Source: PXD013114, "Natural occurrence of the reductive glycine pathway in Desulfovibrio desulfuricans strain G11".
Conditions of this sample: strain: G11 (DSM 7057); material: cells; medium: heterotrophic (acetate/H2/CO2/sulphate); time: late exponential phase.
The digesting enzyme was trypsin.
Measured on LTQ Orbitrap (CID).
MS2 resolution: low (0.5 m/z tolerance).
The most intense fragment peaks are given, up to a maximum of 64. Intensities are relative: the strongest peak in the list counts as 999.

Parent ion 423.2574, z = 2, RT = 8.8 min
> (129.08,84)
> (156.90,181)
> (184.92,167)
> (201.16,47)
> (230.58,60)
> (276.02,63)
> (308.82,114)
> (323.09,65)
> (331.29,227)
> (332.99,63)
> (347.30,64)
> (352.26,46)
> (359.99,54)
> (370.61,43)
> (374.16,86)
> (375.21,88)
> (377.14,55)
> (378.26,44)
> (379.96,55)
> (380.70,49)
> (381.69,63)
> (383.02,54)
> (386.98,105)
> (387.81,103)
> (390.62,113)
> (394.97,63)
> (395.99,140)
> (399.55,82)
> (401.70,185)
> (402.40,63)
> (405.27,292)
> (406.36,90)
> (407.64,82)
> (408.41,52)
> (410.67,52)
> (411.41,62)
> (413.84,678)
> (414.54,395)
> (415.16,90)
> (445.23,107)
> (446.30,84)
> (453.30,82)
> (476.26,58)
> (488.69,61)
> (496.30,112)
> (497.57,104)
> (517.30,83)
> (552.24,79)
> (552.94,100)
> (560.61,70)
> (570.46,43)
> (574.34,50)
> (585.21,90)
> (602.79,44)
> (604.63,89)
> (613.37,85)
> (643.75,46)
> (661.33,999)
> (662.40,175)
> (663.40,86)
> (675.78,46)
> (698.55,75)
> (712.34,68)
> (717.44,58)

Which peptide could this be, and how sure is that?
ALSEAVKK
Est. probability: 0.98
Other candidates: none close

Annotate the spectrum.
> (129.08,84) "y1-H2O"
> (156.90,181) "a2"
> (184.92,167) "b2"
> (201.16,47) "?"
> (230.58,60) "?"
> (276.02,63) "?"
> (308.82,114) "?"
> (323.09,65) "?"
> (331.29,227) "y6(2+)"
> (332.99,63) "?"
> (347.30,64) "?"
> (352.26,46) "?"
> (359.99,54) "?"
> (370.61,43) "?"
> (374.16,86) "y3"
> (375.21,88) "?"
> (377.14,55) "?"
> (378.26,44) "?"
> (379.96,55) "?"
> (380.70,49) "?"
> (381.69,63) "?"
> (383.02,54) "b4-H2O"
> (386.98,105) "?"
> (387.81,103) "?"
> (390.62,113) "?"
> (394.97,63) "?"
> (395.99,140) "?"
> (399.55,82) "?"
> (401.70,185) "?"
> (402.40,63) "?"
> (405.27,292) "?"
> (406.36,90) "?"
> (407.64,82) "?"
> (408.41,52) "?"
> (410.67,52) "?"
> (411.41,62) "?"
> (413.84,678) "precursor-H2O(2+)"
> (414.54,395) "?"
> (415.16,90) "?"
> (445.23,107) "y4"
> (446.30,84) "?"
> (453.30,82) "?"
> (476.26,58) "?"
> (488.69,61) "?"
> (496.30,112) "?"
> (497.57,104) "?"
> (517.30,83) "?"
> (552.24,79) "?"
> (552.94,100) "?"
> (560.61,70) "?"
> (570.46,43) "?"
> (574.34,50) "y5"
> (585.21,90) "?"
> (602.79,44) "?"
> (604.63,89) "?"
> (613.37,85) "?"
> (643.75,46) "?"
> (661.33,999) "y6"
> (662.40,175) "y6 iso1"
> (663.40,86) "?"
> (675.78,46) "?"
> (698.55,75) "?"
> (712.34,68) "?"
> (717.44,58) "?"

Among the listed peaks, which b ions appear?
b2.

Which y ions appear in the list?
y3, y4, y5 and y6.

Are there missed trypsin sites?
No cut occurred after K7, so the count is 1.

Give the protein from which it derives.
GatB/YqeY domain-containing protein (Defa_13260, A0ABQ0E7U5), residues 144 to 151.